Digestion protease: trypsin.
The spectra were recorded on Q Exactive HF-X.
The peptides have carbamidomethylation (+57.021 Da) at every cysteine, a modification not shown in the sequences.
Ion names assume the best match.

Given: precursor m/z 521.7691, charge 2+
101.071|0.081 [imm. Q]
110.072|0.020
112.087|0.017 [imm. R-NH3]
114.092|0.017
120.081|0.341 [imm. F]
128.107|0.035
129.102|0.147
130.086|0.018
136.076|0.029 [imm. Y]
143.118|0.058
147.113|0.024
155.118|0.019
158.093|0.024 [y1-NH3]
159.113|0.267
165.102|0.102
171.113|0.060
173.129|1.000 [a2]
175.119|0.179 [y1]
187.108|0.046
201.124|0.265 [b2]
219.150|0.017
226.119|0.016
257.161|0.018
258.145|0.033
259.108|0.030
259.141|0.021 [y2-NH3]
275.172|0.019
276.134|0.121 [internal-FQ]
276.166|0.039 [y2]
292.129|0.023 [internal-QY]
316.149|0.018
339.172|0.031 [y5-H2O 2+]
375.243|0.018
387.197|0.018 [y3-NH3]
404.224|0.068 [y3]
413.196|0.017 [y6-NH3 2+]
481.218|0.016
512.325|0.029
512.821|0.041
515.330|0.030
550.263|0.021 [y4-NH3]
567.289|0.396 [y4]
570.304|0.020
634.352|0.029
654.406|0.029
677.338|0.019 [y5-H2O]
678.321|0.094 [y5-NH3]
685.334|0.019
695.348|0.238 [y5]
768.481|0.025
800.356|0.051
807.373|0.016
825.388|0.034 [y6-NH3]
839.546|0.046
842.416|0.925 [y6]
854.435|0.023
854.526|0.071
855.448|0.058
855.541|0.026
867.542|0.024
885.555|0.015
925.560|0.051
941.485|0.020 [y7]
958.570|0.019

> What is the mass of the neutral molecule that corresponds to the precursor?
Subtract 1.00728 from the m/z and multiply the result by 2: 1041.524 Da.

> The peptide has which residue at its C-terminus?
Residue: arginine (R).

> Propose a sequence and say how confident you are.
TVFQYQTR
Certainty: 99%

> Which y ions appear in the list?
y1, y2, y3, y4, y5, y6 and y7.